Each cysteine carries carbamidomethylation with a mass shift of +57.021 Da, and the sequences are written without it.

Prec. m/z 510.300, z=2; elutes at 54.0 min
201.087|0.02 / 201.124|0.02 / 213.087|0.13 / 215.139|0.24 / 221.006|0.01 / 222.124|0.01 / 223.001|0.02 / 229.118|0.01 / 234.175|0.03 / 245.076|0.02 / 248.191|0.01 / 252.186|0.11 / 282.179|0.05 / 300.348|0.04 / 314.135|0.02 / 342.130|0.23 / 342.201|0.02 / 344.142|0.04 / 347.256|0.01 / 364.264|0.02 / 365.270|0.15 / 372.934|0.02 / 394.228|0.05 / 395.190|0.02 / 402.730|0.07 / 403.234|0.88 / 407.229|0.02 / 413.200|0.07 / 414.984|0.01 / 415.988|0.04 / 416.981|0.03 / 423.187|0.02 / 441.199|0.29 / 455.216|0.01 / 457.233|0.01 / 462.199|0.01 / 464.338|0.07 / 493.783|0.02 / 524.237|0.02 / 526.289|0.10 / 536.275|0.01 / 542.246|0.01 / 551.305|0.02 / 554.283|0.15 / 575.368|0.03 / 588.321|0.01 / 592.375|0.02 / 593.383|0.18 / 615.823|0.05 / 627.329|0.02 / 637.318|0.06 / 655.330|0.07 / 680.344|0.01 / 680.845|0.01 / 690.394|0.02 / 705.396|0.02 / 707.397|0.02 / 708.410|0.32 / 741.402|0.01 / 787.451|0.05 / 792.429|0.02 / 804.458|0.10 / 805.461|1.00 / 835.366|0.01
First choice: TLPDEVLTK(+4) (0.99)
Calculated monoisotopic mass: 1018.5848 Da; Matched intensity: 80%; Backbone bonds with an ion: 6 of 8; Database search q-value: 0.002; Source protein: Apoptosis inhibitor 5 (API5, Q9BZZ5); Protein positions: 161-169; Species: Homo sapiens; Neutral mass: 1018.585 Da
What each peak is: internal EV-CO 201.124 | internal PD 213.087 | b2 215.139 | internal EV 229.118 | y2-H2O 234.175 | internal DE 245.076 | y2 252.186 | internal PDE 342.130 | internal EVL 342.201 | y3-H2O 347.256 | y3 365.270 | y7-H2O²⁺ 394.228 | y7²⁺ 403.234 | internal PDEV 441.199 | internal LPDE 455.216 | internal DEVL 457.233 | y4 464.338 | internal PDEVL 554.283 | y5-H2O 575.368 | y5 593.383 | b6-H2O 637.318 | b6 655.330 | y6-H2O 690.394 | y6 708.410 | y7-H2O 787.451 | y7 805.461

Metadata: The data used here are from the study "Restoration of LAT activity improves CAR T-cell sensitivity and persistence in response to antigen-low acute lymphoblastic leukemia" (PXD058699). The sample originates from Homo sapiens. The sample: strain: Jurkat (CD22BBz CAR clone) co-incubated with NALM6; material: cells; time: 15 min co-incubation; extract: phosphopeptides (TiO2 and Fe-NTA enrichment); fraction: high pH fraction 6. enzyme=trypsin. Fragmentation: HCD; instrument: Q Exactive HF-X.